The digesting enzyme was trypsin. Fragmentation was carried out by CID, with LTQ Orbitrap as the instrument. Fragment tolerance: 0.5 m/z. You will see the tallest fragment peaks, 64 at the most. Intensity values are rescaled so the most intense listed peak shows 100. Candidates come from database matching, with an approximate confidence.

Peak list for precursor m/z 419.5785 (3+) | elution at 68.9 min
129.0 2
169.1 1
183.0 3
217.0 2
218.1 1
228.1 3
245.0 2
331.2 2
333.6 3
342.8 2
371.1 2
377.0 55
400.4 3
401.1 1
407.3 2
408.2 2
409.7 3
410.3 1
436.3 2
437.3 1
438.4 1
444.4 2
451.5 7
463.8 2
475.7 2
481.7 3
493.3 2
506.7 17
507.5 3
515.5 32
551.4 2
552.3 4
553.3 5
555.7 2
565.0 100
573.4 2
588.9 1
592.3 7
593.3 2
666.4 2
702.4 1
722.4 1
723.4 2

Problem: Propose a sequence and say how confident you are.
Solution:
* GAVQKAEEILAK (high)

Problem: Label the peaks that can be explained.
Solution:
ion	m/z
y3	331.2
y5	573.4
y8²⁺	451.5
y9²⁺	515.5
y10²⁺	565.0
y10³⁺	377.0
b2	129.0
b3	228.1
y9-H2O²⁺ or y9-NH3²⁺	506.7

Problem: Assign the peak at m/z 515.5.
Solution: The ion observed at m/z 515.5 is y9²⁺. It represents the last 9 residues (QKAEEILAK), charge 2+.

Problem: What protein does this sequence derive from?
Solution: Cysteine synthase (KIW84_065616, A0A9D5AAG1, Pisum sativum), residues 130 to 141; the same sequence is also encoded elsewhere (other genes: 1).